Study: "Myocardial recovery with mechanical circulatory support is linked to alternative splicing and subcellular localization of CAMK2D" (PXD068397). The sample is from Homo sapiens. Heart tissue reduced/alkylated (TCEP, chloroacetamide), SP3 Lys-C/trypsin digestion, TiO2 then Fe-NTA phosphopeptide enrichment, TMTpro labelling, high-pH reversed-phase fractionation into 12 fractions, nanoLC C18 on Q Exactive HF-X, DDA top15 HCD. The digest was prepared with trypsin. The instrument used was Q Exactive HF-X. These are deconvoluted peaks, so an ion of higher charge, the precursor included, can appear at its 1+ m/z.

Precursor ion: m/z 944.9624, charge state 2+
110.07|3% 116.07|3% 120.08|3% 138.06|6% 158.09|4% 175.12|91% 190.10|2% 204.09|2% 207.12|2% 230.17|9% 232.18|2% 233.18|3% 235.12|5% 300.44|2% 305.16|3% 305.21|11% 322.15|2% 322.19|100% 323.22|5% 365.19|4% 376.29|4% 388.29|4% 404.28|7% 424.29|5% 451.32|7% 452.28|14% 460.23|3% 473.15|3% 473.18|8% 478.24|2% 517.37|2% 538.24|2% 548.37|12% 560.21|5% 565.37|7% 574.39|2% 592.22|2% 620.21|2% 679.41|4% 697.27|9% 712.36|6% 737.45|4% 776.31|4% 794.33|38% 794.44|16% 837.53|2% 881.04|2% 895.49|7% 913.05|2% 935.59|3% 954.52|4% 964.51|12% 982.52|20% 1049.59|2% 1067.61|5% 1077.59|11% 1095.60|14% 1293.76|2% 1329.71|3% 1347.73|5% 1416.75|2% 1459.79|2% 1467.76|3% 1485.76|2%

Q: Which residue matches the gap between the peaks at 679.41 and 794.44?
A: Observed difference: 115.03. Matching residue: aspartate (D). Residue mass: 115.03.

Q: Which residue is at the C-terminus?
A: R (arginine).

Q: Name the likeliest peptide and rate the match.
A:
  (tmtpro)-FLNDTSLPHSC(triox)FR (90%)

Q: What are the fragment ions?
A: 110.07 imm H, 120.08 imm F, 158.09 y1-NH3, 175.12 y1, 207.12 int(PH-CO), 235.12 int(PH), 305.16 y2-NH3, 305.21 cleaved tag, 322.15 int(PHS), 322.19 y2, 424.29 a1, 452.28 b1, 473.15 int(PHSC(triox)), 473.18 y3, 560.21 y4, 565.37 b2, 620.21 int(PHSC(triox)F), 679.41 b3, 697.27 y5, 776.31 y6-H2O, 794.33 y6, 794.44 b4, 895.49 b5, 954.52 a6, 964.51 b6-H2O, 982.52 b6, 1067.61 a7, 1077.59 b7-H2O, 1095.60 b7, 1329.71 b9, 1416.75 b10

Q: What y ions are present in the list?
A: y1, y2, y3, y4, y5 and y6.